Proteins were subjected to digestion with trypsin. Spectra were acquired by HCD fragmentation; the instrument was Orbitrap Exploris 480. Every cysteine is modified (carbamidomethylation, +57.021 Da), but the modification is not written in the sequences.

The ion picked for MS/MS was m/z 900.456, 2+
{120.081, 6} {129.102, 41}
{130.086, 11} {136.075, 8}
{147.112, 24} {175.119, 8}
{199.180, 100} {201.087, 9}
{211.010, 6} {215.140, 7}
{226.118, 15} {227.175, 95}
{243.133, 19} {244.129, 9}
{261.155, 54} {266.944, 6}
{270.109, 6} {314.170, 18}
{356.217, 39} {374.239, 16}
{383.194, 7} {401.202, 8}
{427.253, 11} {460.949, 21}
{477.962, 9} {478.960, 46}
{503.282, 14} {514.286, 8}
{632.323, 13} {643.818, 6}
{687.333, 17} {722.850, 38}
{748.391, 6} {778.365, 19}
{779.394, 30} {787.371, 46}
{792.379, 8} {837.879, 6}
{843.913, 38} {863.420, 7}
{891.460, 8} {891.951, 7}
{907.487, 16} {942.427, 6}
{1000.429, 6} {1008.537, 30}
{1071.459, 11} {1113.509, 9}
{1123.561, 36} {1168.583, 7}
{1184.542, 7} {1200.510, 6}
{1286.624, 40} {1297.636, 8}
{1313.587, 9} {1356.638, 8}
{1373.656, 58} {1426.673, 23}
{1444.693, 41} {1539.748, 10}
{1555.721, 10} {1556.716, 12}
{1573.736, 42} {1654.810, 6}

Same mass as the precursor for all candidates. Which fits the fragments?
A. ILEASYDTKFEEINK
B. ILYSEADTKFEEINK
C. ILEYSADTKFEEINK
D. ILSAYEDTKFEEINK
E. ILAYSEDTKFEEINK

Answer: A (ILEASYDTKFEEINK).

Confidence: confident
Annotation: 199.180: a2+ | 227.175: b2+ | 1373.656: y11+ | 261.155: y2+ | 787.371: y13++ | 1573.736: y13+ | 129.102: y1-H2O+ | 1444.693: y12+ | 1286.624: y10+ | 356.217: b3+ | 843.913: y14++ | 722.850: y12++ | 1123.561: y9+ | 1008.537: y8+ | 779.394: y6+ | 147.112: y1+ | 1426.673: b12+ | 778.365: y13-H2O++ | 243.133: int LE | 314.170: int LEA | 687.333: y11++ | 374.239: y3+ | 907.487: y7+ | 503.282: y4+ | 632.323: y5+ | 1556.716: y13-NH3+ | 427.253: b4+ | 130.086: y1-NH3+ | 1539.748: b13+ | 1555.721: y13-H2O+ | 244.129: y2-NH3+ | 201.087: int EA | 401.202: int LEAS | 514.286: b5+ | 792.379: b7+ | 1297.636: b11+ | 136.075: immonium Y | 1356.638: y11-NH3+ | 1168.583: b10+ | 215.140: int LE-CO | 643.818: y10++ | 120.081: immonium F